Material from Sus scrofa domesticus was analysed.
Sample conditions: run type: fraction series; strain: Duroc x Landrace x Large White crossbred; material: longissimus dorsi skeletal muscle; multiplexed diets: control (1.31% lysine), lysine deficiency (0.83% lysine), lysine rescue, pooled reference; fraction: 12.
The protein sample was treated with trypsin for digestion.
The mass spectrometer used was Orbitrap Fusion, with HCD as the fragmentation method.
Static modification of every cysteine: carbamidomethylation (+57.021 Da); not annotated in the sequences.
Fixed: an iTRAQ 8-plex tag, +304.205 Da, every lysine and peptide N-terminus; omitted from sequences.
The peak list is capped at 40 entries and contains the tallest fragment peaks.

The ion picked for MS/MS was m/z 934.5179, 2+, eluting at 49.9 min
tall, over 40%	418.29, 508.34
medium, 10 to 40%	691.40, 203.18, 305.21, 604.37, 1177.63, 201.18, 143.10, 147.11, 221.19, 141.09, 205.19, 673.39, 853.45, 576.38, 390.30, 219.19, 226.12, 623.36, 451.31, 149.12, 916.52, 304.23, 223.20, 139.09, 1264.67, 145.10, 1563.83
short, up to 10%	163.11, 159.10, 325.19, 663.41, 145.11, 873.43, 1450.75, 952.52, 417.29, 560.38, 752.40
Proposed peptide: LWSPQVTEDGK
Confidence: confident
Mods: only the fixed ones
Share of listed intensity explained: 57%
Cleavages seen: 9 of 10
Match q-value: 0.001
Order not shown by the fragments: P4-Q5
Fragment ions: PQ internal 226.12; PQV internal 325.19; a1 390.30; b1 418.29; y1 451.31; y2 508.34; a2 576.38; b2 604.37; y3 623.36; a3 663.41; b3-H2O 673.39; b3 691.40; y4 752.40; y5 853.45; b5 916.52; y6 952.52; y8 1177.63; y9 1264.67; y10 1450.75